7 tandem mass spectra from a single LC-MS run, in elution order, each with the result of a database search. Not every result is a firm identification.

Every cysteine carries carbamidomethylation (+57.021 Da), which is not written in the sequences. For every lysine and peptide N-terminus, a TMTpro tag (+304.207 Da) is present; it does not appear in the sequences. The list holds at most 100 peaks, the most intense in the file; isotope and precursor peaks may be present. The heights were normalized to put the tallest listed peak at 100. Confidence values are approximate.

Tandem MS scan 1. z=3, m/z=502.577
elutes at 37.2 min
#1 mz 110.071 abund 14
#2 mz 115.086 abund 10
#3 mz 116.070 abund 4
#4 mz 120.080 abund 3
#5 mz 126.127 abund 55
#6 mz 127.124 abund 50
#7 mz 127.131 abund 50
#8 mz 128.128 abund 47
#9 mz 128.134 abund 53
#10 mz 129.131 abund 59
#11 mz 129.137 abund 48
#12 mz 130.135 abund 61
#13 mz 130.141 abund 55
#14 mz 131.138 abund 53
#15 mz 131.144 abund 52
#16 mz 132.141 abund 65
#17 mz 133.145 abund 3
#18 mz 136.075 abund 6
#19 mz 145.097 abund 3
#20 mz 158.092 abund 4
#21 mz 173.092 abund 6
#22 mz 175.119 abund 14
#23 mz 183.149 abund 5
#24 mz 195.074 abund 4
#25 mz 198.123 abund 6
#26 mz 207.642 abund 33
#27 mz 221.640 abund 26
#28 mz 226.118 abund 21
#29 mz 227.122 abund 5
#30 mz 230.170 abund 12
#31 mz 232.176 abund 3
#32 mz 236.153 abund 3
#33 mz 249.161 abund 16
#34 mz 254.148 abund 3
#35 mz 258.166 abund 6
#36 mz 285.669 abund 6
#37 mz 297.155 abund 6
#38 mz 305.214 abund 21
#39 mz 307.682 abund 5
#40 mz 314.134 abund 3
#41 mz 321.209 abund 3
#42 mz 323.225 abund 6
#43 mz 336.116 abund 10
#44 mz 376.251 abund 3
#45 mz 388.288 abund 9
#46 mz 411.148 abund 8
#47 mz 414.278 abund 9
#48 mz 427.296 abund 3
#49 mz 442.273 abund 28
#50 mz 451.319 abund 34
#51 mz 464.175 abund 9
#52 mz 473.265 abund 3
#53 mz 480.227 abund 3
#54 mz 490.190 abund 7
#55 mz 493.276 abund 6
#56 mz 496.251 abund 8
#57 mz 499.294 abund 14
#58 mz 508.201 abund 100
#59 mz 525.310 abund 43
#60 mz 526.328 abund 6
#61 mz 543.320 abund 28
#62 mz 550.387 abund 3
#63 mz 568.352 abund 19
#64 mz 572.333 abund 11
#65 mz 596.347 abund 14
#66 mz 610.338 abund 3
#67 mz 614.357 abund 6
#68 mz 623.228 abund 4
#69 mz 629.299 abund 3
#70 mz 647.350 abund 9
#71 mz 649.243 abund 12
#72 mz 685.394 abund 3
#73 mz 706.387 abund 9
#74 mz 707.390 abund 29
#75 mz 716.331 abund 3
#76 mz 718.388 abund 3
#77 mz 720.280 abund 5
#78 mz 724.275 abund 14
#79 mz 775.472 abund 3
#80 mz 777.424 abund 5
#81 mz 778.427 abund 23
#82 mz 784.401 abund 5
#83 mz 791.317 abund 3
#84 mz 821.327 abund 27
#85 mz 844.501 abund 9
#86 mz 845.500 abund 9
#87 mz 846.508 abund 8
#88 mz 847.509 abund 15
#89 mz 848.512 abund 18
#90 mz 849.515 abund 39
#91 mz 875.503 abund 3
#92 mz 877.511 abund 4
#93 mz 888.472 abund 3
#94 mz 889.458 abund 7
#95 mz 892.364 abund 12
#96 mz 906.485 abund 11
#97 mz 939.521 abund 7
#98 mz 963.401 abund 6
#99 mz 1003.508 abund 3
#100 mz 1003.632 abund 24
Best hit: HTAAPTDPTDGP plus a sodium ion in place of a proton (+21.982 Da), site not determined
Confidence: 0.90
Annotated peaks: 110.07 [immonium H] | 116.07 [y1] | 126.13 [reporter] | 127.12 [reporter] | 127.13 [reporter] | 128.13 [reporter] | 128.13 [reporter] | 129.13 [reporter] | 129.14 [reporter] | 130.14 [reporter] | 130.14 [reporter] | 131.14 [reporter] | 131.14 [reporter] | 132.14 [reporter] | 133.15 [reporter] | 173.09 [y2] | 221.64 [b1++] | 305.21 [tag ion] | 307.68 [b3++] | 314.13 [int(PTD)] | 336.12 [int(PTD[+21.9819])] | 411.15 [y4] | 414.28 [a1] | 442.27 [b1] | 490.19 [y5-H2O] | 508.20 [y5] | 525.31 [b2-H2O] | 543.32 [b2] | 596.35 [b3-H2O] | 614.36 [b3] | 623.23 [y6] | 649.24 [int(PTDPTD[+21.9819])] | 685.39 [b4] | 724.28 [y7] | 821.33 [y8] | 892.36 [y9] | 963.40 [y10]

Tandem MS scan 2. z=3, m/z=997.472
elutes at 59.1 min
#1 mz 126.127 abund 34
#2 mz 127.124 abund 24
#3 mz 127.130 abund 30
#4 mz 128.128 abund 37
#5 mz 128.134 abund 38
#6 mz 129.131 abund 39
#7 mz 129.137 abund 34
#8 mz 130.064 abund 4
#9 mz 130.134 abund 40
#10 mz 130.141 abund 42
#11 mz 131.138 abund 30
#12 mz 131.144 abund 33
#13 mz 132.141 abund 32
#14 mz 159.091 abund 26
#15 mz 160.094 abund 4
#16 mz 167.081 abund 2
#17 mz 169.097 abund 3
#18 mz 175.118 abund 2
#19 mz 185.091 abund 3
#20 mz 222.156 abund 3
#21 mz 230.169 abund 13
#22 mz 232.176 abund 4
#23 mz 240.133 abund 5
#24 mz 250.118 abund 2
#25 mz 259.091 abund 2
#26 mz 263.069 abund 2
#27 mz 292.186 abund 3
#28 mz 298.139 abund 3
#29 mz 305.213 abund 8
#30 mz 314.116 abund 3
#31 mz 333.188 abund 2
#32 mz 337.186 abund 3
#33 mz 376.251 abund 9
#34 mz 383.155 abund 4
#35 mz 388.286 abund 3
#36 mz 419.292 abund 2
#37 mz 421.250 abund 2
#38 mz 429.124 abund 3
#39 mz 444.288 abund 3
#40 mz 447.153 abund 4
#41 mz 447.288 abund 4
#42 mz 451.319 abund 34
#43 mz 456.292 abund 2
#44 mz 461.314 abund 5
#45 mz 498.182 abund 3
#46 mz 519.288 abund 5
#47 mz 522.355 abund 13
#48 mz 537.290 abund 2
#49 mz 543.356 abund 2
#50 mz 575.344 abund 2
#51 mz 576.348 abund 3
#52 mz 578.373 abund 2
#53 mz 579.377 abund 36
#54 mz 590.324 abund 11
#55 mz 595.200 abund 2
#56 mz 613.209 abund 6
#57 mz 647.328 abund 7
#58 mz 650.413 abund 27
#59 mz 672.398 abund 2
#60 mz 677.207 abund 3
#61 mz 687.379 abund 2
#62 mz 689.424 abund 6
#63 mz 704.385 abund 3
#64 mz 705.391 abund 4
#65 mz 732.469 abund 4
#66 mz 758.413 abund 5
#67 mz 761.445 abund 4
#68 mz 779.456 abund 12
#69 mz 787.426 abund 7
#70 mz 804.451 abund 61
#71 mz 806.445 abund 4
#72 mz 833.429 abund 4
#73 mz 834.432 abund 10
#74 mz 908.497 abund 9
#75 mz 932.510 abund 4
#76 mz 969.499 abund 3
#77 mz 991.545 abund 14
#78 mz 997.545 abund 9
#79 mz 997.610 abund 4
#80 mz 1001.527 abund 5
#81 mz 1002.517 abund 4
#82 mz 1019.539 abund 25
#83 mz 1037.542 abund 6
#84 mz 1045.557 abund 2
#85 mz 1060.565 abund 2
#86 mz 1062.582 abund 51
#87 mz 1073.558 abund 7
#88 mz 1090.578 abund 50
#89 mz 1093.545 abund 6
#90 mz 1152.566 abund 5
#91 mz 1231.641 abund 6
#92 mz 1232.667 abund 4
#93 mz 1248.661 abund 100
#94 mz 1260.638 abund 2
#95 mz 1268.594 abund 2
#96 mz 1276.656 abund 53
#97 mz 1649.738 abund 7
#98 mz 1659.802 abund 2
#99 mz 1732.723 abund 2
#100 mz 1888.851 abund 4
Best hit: RVEDQSAWPSM[+15.9949]DDDEEEAGAK as its M+1 isotope
Confidence: 0.85
Other possibilities: RVEDQSAWP[+15.9949]SMDDDEEEAGAK as its M+1 isotope 0.15
Annotated peaks for the first candidate: 126.13 [reporter] | 127.12 [reporter] | 127.13 [reporter] | 128.13 [reporter] | 128.13 [reporter] | 129.13 [reporter] | 129.14 [reporter] | 130.13 [reporter] | 130.14 [reporter] | 131.14 [reporter] | 131.14 [reporter] | 132.14 [reporter] | 159.09 [immonium W] | 160.09 [immonium W iso1] | 167.08 [int(PS-H2O)] | 185.09 [int(PS)] | 259.09 [int(EE)] | 263.07 [int(M[+15.9949]D)] | 305.21 [tag ion] | 447.15 [int(PSM[+15.9949]D)] | 451.32 [y1] | 461.31 [b1] | 522.36 [y2] | 543.36 [b2-NH3] | 579.38 [y3] | 650.41 [y4] | 672.40 [b3-NH3] | 677.21 [int(PSM[+15.9949]DDD)] | 689.42 [b3] | 761.45 [y5-H2O] | 779.46 [y5] | 787.43 [b4-NH3] | 804.45 [b4] | 908.50 [y6] | 932.51 [b5] | 991.55 [a6] | 1001.53 [b6-H2O] | 1002.52 [b6-NH3] | 1019.54 [b6] | 1037.54 [y7] | 1062.58 [a7] | 1073.56 [b7-NH3] | 1090.58 [b7] | 1152.57 [y8] | 1248.66 [a8] | 1276.66 [b8] | 1649.74 [y13-CH4SO] | 1888.85 [b14-CH4SO]

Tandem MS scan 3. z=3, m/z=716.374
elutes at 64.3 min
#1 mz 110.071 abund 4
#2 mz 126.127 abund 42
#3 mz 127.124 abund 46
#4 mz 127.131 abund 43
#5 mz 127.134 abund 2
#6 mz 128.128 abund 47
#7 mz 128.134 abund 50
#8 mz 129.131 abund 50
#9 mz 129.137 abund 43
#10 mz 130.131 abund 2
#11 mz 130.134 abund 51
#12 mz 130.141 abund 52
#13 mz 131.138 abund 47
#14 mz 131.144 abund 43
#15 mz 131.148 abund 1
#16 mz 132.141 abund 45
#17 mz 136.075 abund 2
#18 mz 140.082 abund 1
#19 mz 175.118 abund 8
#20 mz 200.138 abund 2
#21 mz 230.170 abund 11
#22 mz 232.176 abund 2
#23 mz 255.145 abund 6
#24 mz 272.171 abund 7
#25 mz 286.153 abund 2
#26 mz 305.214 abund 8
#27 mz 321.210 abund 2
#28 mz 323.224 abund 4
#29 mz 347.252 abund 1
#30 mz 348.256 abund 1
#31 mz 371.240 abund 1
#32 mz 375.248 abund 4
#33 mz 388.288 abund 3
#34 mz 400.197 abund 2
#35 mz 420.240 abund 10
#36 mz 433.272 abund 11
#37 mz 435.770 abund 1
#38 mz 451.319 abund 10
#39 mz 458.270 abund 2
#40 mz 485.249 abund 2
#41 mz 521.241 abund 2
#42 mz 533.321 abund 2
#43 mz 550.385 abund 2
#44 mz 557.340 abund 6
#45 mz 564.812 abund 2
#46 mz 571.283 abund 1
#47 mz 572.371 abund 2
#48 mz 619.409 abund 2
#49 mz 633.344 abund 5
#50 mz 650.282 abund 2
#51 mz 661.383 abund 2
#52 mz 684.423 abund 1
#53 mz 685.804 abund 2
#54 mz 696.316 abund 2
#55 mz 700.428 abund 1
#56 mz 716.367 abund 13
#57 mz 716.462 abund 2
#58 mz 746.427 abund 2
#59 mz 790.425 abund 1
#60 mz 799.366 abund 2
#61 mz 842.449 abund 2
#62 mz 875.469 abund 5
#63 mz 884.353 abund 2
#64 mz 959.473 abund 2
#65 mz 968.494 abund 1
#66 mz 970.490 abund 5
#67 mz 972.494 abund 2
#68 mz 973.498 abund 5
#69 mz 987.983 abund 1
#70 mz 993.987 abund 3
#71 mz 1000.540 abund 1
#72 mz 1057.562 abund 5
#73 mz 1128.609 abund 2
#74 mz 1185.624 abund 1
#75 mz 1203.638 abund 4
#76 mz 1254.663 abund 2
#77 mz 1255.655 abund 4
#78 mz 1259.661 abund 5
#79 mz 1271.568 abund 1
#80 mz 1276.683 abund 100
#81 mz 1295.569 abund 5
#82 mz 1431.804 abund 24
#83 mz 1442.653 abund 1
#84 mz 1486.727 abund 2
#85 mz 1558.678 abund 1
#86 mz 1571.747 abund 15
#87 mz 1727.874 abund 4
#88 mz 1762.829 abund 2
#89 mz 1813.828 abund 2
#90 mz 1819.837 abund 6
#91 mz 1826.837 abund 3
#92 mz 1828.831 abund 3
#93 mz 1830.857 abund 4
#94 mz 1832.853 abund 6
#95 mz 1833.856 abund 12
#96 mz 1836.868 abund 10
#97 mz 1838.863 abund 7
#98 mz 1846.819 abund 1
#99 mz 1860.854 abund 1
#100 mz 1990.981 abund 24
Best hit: none found

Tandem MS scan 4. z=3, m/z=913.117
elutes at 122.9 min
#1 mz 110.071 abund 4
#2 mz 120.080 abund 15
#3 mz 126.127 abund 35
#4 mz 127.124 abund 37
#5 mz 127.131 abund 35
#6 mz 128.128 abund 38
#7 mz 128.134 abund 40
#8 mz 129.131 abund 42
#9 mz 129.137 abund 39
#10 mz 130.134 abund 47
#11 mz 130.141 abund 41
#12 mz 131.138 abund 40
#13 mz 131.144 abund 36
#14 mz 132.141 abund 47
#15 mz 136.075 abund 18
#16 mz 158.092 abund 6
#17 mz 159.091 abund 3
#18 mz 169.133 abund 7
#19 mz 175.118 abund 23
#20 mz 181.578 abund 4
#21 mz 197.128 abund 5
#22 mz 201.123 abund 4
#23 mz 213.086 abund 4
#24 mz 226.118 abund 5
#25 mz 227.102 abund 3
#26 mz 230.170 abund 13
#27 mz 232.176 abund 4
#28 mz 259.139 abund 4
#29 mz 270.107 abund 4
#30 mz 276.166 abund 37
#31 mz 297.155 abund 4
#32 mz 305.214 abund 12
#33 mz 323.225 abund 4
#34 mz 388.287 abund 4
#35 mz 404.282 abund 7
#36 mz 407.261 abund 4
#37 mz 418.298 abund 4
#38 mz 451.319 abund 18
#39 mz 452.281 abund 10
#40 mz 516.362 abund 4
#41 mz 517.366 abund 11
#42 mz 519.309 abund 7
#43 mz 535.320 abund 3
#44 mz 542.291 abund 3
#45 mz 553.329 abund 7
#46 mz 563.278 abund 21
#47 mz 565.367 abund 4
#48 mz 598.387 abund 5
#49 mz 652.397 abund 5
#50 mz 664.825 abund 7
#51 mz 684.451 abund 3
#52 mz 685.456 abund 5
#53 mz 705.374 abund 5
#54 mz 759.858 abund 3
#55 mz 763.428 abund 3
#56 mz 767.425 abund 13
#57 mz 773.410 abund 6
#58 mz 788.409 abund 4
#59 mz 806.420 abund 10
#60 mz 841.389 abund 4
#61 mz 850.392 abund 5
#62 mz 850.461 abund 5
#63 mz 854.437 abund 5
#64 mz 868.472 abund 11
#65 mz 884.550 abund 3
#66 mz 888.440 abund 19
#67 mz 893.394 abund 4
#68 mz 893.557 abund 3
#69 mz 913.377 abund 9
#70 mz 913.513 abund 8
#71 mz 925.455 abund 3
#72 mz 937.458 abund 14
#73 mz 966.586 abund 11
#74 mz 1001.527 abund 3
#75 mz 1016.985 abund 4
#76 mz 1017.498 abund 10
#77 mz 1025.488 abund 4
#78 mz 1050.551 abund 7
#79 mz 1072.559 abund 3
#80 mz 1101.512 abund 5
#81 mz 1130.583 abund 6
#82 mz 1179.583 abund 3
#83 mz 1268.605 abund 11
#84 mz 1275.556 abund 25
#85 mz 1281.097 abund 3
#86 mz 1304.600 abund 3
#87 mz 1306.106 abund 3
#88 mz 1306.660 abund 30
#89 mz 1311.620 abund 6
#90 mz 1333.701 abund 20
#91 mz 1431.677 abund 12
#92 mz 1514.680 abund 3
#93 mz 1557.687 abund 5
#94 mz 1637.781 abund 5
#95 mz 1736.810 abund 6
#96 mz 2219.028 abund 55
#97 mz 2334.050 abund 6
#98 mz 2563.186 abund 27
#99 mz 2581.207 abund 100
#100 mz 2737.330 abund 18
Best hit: VDGETMIIMDSFALPVEGTETR + a sodium ion in place of a proton (+21.982 Da) (site open)
Confidence: 0.90
Annotated peaks: 120.08 [immonium F] | 126.13 [reporter] | 127.12 [reporter] | 127.13 [reporter] | 128.13 [reporter] | 128.13 [reporter] | 129.13 [reporter] | 129.14 [reporter] | 130.13 [reporter] | 130.14 [reporter] | 131.14 [reporter] | 131.14 [reporter] | 132.14 [reporter] | 158.09 [y1-NH3] | 175.12 [y1] | 259.14 [y2-NH3] | 276.17 [y2] | 305.21 [tag ion] | 404.28 [b1] | 519.31 [b2] | 563.28 [y5] | 705.37 [b4] | 788.41 [b5-H2O] | 806.42 [b5] | 888.44 [y8] | 937.46 [b6] | 1001.53 [y9] | 1016.99 [y18++] | 1050.55 [b7] | 1072.56 [y10] | 1101.51 [y20-NH3++] | 1306.66 [y12] | 1431.68 [b10] | 1557.69 [y14-NH3] | 1736.81 [b13] | 2219.03 [y20] | 2334.05 [y21] | 2737.33 [parent]

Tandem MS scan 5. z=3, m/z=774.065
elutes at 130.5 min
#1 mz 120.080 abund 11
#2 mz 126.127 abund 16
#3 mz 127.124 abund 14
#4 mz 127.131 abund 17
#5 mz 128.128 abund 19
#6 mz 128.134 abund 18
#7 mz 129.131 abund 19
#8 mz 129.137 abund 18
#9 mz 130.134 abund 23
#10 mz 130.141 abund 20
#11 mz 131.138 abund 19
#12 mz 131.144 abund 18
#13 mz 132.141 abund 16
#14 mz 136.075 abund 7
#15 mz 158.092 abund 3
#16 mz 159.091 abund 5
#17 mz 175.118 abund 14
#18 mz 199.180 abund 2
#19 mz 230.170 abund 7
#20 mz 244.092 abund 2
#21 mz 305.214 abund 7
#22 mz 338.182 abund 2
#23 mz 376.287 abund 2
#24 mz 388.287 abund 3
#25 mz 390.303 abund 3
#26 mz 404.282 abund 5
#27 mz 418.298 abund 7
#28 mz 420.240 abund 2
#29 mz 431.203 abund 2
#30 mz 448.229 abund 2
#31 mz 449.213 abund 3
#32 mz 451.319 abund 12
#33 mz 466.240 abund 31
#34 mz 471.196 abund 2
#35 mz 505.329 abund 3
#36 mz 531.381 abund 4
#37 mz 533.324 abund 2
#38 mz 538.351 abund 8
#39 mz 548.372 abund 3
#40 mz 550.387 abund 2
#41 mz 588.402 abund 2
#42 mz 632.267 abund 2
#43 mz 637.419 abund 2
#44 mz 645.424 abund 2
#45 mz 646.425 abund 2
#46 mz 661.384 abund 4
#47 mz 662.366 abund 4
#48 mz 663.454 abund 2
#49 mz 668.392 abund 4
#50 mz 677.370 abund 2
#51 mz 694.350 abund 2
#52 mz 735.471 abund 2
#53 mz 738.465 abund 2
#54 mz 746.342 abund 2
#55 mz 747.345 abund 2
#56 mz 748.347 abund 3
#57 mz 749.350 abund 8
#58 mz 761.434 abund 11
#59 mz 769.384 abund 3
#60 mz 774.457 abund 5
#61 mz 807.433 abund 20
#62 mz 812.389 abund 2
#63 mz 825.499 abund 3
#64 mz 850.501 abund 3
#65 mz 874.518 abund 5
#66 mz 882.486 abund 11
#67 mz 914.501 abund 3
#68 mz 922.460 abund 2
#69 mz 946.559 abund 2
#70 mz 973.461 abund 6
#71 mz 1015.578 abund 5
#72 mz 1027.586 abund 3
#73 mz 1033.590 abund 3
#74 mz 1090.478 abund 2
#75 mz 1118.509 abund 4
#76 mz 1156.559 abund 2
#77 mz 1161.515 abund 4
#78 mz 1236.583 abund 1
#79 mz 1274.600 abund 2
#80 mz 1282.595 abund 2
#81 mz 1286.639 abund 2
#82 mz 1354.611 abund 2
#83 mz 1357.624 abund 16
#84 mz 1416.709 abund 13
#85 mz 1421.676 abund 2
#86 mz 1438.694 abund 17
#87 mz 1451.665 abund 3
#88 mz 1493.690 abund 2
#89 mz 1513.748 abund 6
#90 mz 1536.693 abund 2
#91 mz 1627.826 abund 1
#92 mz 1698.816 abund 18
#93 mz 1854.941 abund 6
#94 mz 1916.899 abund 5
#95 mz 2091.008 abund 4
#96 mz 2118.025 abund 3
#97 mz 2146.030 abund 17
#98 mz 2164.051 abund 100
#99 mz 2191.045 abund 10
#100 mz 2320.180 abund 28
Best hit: no reliable match

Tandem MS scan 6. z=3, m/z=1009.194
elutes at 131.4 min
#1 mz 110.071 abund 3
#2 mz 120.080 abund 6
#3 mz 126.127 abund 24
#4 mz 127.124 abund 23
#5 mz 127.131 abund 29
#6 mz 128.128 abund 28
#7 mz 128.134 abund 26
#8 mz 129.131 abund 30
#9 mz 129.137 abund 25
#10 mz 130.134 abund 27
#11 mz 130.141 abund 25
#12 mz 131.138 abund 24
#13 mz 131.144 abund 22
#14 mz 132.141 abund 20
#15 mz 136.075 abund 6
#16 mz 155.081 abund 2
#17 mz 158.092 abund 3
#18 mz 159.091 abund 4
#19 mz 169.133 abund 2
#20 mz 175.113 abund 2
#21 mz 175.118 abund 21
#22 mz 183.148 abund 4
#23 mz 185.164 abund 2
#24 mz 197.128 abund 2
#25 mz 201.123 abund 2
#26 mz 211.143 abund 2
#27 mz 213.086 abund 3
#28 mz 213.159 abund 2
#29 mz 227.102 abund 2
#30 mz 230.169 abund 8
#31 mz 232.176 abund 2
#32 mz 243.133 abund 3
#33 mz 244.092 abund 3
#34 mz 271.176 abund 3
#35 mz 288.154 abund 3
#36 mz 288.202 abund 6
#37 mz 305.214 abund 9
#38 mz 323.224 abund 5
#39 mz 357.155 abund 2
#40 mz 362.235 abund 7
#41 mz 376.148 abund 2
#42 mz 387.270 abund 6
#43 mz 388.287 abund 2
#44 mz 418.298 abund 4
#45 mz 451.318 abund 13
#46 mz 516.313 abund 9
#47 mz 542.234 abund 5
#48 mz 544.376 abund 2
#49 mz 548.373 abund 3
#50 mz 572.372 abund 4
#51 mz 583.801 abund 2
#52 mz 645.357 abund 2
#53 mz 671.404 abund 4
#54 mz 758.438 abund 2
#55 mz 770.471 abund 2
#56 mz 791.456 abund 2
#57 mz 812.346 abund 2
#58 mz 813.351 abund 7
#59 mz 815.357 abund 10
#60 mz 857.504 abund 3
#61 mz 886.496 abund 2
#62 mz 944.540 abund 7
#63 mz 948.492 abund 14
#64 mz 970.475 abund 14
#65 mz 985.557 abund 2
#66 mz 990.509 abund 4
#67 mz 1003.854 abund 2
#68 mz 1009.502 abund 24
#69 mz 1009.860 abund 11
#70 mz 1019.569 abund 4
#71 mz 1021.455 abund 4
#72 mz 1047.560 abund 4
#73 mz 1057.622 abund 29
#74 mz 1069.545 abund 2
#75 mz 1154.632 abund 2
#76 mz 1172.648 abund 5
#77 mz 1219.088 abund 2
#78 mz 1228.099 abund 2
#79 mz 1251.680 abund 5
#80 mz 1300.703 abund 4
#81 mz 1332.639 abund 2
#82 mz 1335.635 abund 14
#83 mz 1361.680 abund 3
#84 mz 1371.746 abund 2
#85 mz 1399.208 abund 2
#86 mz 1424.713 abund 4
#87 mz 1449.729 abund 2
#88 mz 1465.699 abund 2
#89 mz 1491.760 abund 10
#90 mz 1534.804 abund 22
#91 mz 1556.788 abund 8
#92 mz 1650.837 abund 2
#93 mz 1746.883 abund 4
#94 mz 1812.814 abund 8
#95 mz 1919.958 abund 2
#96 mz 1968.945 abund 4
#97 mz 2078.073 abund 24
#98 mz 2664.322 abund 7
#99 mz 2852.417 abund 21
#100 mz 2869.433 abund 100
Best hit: GPLSSSDVPLPDYAQDLSVIEEVIR + a sodium ion in place of a proton (+21.982 Da) (site open)
Confidence: 0.90
Annotated peaks: 126.13 [reporter] | 127.12 [reporter] | 127.13 [reporter] | 128.13 [reporter] | 128.13 [reporter] | 129.13 [reporter] | 129.14 [reporter] | 130.13 [reporter] | 130.14 [reporter] | 131.14 [reporter] | 131.14 [reporter] | 132.14 [reporter] | 136.08 [immonium Y] | 158.09 [y1-NH3] | 175.12 [y1] | 271.18 [y2-NH3] | 288.15 [int(LSS)] | 288.20 [y2] | 305.21 [tag ion] | 362.24 [b1] | 376.15 [int(PDY)] | 387.27 [y3] | 516.31 [y4] | 544.38 [a3] | 572.37 [b3] | 645.36 [y5] | 758.44 [y6] | 857.50 [y7] | 944.54 [y8] | 970.48 [b7] | 1057.62 [y9] | 1069.55 [b8] | 1154.63 [y10-H2O] | 1172.65 [y10] | 1219.09 [y22-NH3++] | 1300.70 [y11] | 1371.75 [y12] | 1491.76 [b12] | 1534.80 [y13] | 1746.88 [y15] | 1968.95 [b16] | 2664.32 [y24]

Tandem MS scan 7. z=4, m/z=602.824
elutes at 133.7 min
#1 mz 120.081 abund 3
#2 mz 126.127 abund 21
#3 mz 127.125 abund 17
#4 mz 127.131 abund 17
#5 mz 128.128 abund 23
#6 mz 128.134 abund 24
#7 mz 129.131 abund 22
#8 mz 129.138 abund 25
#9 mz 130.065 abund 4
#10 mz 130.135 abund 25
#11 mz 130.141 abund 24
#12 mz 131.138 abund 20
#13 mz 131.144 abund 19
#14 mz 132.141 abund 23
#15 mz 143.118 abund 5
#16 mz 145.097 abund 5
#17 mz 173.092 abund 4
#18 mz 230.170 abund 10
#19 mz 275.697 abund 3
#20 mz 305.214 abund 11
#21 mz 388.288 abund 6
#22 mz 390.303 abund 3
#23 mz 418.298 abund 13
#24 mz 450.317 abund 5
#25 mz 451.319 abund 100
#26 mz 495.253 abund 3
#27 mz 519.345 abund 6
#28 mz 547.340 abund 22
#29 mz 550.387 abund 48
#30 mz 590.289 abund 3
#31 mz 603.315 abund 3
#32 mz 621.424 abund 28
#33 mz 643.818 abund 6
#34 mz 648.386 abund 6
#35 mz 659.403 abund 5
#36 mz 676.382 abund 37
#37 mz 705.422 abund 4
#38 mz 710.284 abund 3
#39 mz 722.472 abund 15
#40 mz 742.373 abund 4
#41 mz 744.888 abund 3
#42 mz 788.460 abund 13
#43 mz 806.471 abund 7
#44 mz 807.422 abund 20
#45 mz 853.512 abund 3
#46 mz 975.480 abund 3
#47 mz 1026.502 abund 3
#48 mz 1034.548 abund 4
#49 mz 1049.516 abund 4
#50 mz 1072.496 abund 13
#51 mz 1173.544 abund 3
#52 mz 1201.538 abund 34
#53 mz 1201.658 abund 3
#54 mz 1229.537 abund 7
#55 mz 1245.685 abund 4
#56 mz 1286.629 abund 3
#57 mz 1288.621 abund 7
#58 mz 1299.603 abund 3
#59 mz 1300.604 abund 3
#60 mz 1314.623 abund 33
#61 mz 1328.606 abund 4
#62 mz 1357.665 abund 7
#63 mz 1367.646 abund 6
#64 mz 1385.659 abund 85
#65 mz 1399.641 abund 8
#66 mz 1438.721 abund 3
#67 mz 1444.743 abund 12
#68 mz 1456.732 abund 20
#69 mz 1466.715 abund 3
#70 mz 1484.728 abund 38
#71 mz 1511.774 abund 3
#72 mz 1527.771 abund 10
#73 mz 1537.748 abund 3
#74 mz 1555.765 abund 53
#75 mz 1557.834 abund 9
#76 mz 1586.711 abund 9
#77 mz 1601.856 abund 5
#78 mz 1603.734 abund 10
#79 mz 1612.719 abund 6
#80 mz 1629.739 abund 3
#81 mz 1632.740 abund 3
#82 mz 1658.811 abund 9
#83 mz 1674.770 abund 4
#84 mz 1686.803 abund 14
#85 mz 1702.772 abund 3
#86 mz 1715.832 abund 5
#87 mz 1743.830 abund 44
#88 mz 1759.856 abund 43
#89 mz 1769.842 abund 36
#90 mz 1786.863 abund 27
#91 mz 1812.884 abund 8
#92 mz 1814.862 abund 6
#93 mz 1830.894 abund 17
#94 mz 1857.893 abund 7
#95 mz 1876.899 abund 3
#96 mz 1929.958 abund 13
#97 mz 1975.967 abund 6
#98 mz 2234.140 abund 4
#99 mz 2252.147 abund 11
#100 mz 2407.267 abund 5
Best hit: LEEMINELAVAMTAVK plus a calcium ion in place of two protons (+37.947 Da), site not determined
Confidence: 0.90
Annotated peaks: 126.13 [reporter] | 127.13 [reporter] | 127.13 [reporter] | 128.13 [reporter] | 128.13 [reporter] | 129.13 [reporter] | 129.14 [reporter] | 130.14 [reporter] | 130.14 [reporter] | 131.14 [reporter] | 131.14 [reporter] | 132.14 [reporter] | 145.10 [int(TA-CO)] | 173.09 [int(TA)] | 275.70 [y2++] | 305.21 [tag ion] | 390.30 [a1] | 418.30 [b1] | 451.32 [y1] | 519.35 [a2] | 547.34 [b2] | 550.39 [y2] | 621.42 [y3] | 648.39 [a3] | 676.38 [b3] | 722.47 [y4] | 744.89 [y11++] | 807.42 [b4] | 853.51 [y5] | 1034.55 [b6] | 1173.54 [a7] | 1201.54 [b7] | 1286.63 [a8] | 1314.62 [b8] | 1357.67 [a9] | 1367.65 [b9-H2O] | 1385.66 [b9] | 1456.73 [a10] | 1466.72 [b10-H2O] | 1484.73 [b10] | 1527.77 [a11] | 1537.75 [b11-H2O] | 1555.77 [b11] | 1601.86 [y12] | 1658.81 [a12] | 1686.80 [b12] | 1769.84 [b13-H2O]

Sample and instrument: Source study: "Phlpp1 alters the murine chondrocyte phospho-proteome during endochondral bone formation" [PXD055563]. Source species: Mus musculus. The digestion used trypsin. Tandem mass spectra were obtained on Orbitrap Fusion Lumos.